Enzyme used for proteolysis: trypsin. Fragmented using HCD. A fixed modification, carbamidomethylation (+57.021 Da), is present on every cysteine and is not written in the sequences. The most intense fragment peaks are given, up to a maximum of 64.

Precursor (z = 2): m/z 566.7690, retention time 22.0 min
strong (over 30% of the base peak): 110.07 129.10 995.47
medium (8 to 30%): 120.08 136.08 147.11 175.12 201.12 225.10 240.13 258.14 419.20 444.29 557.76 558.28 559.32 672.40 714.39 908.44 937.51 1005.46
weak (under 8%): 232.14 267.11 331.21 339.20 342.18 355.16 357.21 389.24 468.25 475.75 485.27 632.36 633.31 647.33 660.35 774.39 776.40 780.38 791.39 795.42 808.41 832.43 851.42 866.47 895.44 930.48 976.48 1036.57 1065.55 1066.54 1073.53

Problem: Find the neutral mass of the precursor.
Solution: It is 1131.523 Da, since (m/z − 1.00728) × 2 gives that value.

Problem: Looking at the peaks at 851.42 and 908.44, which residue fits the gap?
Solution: The distance between the peaks is 57.02, which fits the residue mass of glycine (G), 57.02.

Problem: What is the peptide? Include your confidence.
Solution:
1. HSGAFQLCGR [0.99]

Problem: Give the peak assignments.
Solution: 110.07 [H immonium], 120.08 [F immonium], 175.12 [y1], 225.10 [b2], 232.14 [y2], 557.76 [p-H2O²⁺], 633.31 [y5], 780.38 [y6], 851.42 [y7], 908.44 [y8], 995.47 [y9]

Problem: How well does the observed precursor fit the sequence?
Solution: The mass error is -0.8 ppm, as the calculated m/z is 566.7695.

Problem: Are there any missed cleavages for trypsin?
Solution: The peptide contains none.

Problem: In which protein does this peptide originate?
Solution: E3 ubiquitin-protein ligase UBR1 (UBR1, Q8IWV7), residues 92 to 101.

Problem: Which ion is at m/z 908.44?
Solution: For m/z 908.44, the assignment is y8: the last 8 residues (GAFQLCGR), charge 1+.